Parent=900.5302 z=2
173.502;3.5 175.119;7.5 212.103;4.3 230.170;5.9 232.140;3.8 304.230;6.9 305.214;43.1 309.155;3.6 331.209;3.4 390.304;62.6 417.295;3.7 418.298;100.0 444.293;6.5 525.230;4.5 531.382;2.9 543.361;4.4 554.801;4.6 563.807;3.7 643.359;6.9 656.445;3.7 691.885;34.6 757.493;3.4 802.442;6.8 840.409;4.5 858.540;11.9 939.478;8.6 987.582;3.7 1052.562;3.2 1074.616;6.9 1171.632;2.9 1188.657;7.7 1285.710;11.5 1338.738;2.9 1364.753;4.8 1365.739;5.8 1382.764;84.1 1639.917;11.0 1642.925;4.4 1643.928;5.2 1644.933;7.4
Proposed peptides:
1. [+304.2071]-IPPNSETTLVLVGR | 0.99
Modifications: a TMTpro tag on the N-terminus
Calculated monoisotopic mass: 1799.0477 Da
Mass error: -1.1 ppm
Explained intensity: 84%
Protein's organism: Rattus norvegicus
Residues whose order the peaks leave open: none
Peaks accounted for:
173.502;3.5(unknown) 175.119;7.5(y1) 212.103;4.3(int. PN) 230.170;5.9(unknown) 232.140;3.8(y2) 304.230;6.9(unknown) 305.214;43.1(whole tag) 309.155;3.6(int. PPN) 331.209;3.4(y3) 390.304;62.6(a1) 417.295;3.7(unknown) 418.298;100.0(b1) 444.293;6.5(y4) 525.230;4.5(int. PPNSE) 531.382;2.9(unknown) 543.361;4.4(y5) 554.801;4.6(unknown) 563.807;3.7(unknown) 643.359;6.9(y12^2) 656.445;3.7(y6) 691.885;34.6(y13^2) 757.493;3.4(y7) 802.442;6.8(unknown) 840.409;4.5(unknown) 858.540;11.9(y8) 939.478;8.6(unknown) 987.582;3.7(y9) 1052.562;3.2(unknown) 1074.616;6.9(y10) 1171.632;2.9(y11-NH3) 1188.657;7.7(y11) 1285.710;11.5(y12) 1338.738;2.9(unknown) 1364.753;4.8(y13-H2O) 1365.739;5.8(y13-NH3) 1382.764;84.1(y13) 1639.917;11.0(unknown) 1642.925;4.4(unknown) 1643.928;5.2(unknown) 1644.933;7.4(unknown)

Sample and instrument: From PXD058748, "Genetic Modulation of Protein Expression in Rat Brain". Material from Rattus norvegicus was analysed. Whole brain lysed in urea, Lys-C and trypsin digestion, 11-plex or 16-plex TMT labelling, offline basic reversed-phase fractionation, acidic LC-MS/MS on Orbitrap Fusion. Sample details: material: whole brain. Digest: trypsin. For these measurements the instrument was Orbitrap Fusion and fragmentation was done by HCD.